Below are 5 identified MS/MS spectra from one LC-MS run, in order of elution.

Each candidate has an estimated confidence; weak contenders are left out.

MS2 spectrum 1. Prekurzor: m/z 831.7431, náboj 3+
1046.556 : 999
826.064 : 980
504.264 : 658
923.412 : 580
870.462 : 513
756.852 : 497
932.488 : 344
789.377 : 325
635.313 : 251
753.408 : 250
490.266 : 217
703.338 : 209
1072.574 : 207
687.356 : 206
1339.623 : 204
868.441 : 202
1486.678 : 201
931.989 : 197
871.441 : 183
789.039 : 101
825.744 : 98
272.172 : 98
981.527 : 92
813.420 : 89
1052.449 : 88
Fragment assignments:
504.264 → b9++
635.313 → b11++
753.408 → y6
756.852 → b13++
825.744 → p-H2O+++
826.064 → p-NH3+++
868.441 → y7
870.462 → b8
981.527 → y8
1339.623 → y11
1486.678 → y12
First choice: RAVVC(cam)NIGHFDNEIDTAFMRK, good, 90%
PTMs: carbamidomethylation on C5; Monoisotopic mass: 2492.2053 Da; Precursor error: +0.9 ppm

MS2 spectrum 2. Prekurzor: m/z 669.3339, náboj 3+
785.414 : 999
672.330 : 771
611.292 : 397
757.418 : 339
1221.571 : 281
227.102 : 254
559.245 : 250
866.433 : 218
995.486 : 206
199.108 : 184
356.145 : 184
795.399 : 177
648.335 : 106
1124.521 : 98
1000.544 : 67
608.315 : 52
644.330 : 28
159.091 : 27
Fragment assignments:
159.091 → imm W
199.108 → int PE-CO
227.102 → int PE
356.145 → int PEE
559.245 → b5
611.292 → y10++
644.330 → a6
648.335 → y5
672.330 → b6
757.418 → a7
785.414 → b7
795.399 → y6
866.433 → y7
995.486 → y8
1124.521 → y9
1221.571 → y10
First choice: ARDSELLPEEAFSWVEK, firm, 99%
PTMs: none; Monoisotopic mass: 2004.9793 Da; Precursor error: +0.3 ppm

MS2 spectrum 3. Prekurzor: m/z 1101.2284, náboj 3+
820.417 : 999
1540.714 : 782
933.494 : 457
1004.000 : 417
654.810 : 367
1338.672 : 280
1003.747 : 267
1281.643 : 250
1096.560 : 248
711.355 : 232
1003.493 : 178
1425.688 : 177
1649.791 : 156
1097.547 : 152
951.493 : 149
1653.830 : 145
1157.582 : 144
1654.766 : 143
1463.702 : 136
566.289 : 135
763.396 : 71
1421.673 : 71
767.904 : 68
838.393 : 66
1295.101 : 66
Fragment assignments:
654.810 → b13++
711.355 → b14++
763.396 → y7
767.904 → b15++
820.417 → y8
838.393 → b8
933.494 → y9
951.493 → b9
1096.560 → y10
1281.643 → y12
1338.672 → y13
1425.688 → y14
1540.714 → y15
1653.830 → y16
First choice: ATEQSHALIEGNGLLLIDSGGQYLGGTTDITR via the M+1 peak, good, 90%
PTMs: none; Monoisotopic mass: 3299.6634 Da

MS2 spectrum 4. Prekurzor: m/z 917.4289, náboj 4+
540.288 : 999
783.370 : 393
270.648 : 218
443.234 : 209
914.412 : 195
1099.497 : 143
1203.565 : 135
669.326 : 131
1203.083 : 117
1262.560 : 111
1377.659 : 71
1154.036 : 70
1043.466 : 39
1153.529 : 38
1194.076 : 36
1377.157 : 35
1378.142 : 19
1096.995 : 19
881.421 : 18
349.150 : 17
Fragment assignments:
270.648 → y5++
349.150 → int YGQ
443.234 → y4
540.288 → y5
669.326 → y6
783.370 → y7
914.412 → y8
1096.995 → b19++
1099.497 → y10
1153.529 → b20++
1154.036 → b20++ isotope
1194.076 → b21-H2O++
1203.083 → b21++
1262.560 → y11
1377.157 → b24++
1377.659 → b24++ isotope
First choice: EGNDFYHEMKDSNVLDKVALVYGQMNEPPGNR, good, 90%
PTMs: none; Monoisotopic mass: 3665.6879 Da; Precursor error: -0.4 ppm

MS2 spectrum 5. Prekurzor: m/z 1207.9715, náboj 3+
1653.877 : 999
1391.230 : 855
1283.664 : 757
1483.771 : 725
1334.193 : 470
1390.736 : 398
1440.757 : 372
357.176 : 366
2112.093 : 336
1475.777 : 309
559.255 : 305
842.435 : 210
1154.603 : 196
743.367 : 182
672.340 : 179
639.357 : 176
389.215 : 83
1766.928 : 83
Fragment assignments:
357.176 → int LQD
389.215 → y4
559.255 → b5
639.357 → y6
672.340 → b6
743.367 → b7
842.435 → b8
1154.603 → y11
1283.664 → y12
1334.193 → y26++
1390.736 → y27++
1391.230 → y27++ isotope
1475.777 → y29++
1483.771 → y14
1653.877 → y16
1766.928 → y34-H2O++
2112.093 → y20
First choice: AMLQDIAVLTGGQVISEEIGLSLETATLEHLGNAK, good, 90%
PTMs: none; Monoisotopic mass: 3620.8971 Da; Precursor error: -1.2 ppm

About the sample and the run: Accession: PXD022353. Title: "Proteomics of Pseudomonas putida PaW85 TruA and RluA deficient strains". Material from Pseudomonas putida KT2440 was analysed. Recorded for this sample: strain: PaW85 (KT2440 isogenic); material: whole cells; genotype: rluA deletion; medium: M9 glucose + casamino acids; time: mid-log phase. Digested with trypsin. Instrument: LTQ Orbitrap XL.